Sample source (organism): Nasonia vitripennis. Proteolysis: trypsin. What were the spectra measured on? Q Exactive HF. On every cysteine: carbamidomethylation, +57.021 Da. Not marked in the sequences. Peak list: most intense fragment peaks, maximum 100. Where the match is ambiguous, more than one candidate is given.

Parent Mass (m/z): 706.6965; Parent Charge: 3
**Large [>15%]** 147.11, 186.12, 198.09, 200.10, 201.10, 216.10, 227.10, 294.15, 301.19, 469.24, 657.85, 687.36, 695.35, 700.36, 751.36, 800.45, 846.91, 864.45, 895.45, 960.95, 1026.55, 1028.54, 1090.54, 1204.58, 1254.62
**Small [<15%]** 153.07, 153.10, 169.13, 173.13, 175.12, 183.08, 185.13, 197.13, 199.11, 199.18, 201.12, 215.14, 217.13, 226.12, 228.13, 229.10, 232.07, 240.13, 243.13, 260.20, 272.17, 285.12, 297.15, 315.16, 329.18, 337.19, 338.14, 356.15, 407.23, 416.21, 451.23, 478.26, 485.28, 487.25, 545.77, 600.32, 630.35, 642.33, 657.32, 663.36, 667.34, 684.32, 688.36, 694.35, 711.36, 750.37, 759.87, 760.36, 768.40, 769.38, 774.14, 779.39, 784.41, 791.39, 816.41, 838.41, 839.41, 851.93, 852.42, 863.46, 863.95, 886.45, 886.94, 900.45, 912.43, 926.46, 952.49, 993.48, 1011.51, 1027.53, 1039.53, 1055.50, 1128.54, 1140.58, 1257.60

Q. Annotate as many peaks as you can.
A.
- 147.11: y(1) +K
- 294.15: y(2) +M(ox)
- 407.23: y(3) +I
- 478.26: y(4) +A
- 694.35: y(6) +SE
- 751.36: y(7) +G
- 864.45: y(8) +I
- 993.48: y(9) +E
- 1090.54: y(10) +P
- 545.77: y(10)++
- 1204.58: y(11) +N
- 695.35: y(13)++ +GK
- 759.87: y(14)++ +E
- 816.41: y(15)++ +L
- 851.93: y(16)++ +A
- 895.45: y(17)++ +S
- 216.10: b(3) +GSA
- 329.18: b(4) +L
- 416.21: b(5) +S
- 487.25: b(6) +A
- 1028.54: b(11)
- 1254.62: b(13) +PE
- 687.36: y(7)-CH4SO
- 800.45: y(8)-CH4SO
- 1026.55: y(10)-CH4SO
- 1140.58: y(11)-CH4SO
- 657.85: y(12)-H2O++
- 886.45: y(17)-H2O++
- 886.94: y(17)-NH3++
- 198.09: b(3)-H2O
- 469.24: b(6)-H2O
- 711.36: b(8)-H2O
- 768.40: b(9)-H2O
- 1011.51: b(11)-NH3
- 301.19: a(4)
- 173.13: int(LS-CO)
- 185.13: int(AL)
- 186.12: int(GK)
- 199.11: int(PE-CO)
- 201.12: int(LS)
- 215.14: int(LE-CO)
- 227.10: int(PE)
- 243.13: int(LE)
- 297.15: int(EGK-H2O)
- 315.16: int(EGK)

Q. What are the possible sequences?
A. GSALSALEGKNPEIGSEAIM(ox)K
Confidence: very high, 99%
Could also be: none

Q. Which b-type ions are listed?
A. b3, b4, b5, b6, b11 and b13.

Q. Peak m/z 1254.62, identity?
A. Peak at m/z 1254.62, assigned b(13): the first 13 residues (GSALSALEGKNPE), charge 1+.